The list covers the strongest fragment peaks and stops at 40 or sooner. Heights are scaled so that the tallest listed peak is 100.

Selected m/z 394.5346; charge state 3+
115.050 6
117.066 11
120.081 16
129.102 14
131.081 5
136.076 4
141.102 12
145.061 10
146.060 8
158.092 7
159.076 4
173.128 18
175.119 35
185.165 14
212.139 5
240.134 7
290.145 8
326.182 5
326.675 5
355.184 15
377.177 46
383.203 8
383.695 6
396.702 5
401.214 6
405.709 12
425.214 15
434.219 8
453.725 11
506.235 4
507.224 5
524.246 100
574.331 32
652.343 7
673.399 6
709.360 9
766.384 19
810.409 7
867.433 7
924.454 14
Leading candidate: GSIGTK[GG]FSDR
How sure: confident, 99%
Modified residues: a diglycine remnant of ubiquitin on K6 | Chemical formula: C49H80N16O18 | Calculated monoisotopic mass: 1180.5836 Da | Mass error: -1.4 ppm | Intensity explained: 66% | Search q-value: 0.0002 | Protein match: Sterol carrier protein 2 (Scp2, P32020) | Residues: 127-136 | Residues the ladder does not order: G1-S2
Fragment ions:
115.050 6 none
117.066 11 a2
120.081 16 imm. F
129.102 14 none
131.081 5 int(GT-28)
136.076 4 none
141.102 12 none
145.061 10 b2
146.060 8 none
158.092 7 y1-17
159.076 4 int(GT)
173.128 18 none
175.119 35 y1
185.165 14 none
212.139 5 none
240.134 7 b3-18
290.145 8 y2
326.182 5 none
326.675 5 none
355.184 15 none
377.177 46 y3
383.203 8 int(GTK[GG]-18)
383.695 6 y5^2
396.702 5 none
401.214 6 int(GTK[GG])
405.709 12 none
425.214 15 y6-18^2
434.219 8 y6^2
453.725 11 y7-18^2
506.235 4 y4-18
507.224 5 y4-17
524.246 100 y4
574.331 32 none
652.343 7 none
673.399 6 none
709.360 9 none
766.384 19 y5
810.409 7 none
867.433 7 y6
924.454 14 y7

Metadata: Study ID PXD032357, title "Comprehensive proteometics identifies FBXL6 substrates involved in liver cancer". The material is from Mus musculus. Sample details: material: liver tissue; health: tumour-adjacent tissue. The digestion used trypsin. Instrument: Orbitrap Fusion (fragmentation by HCD).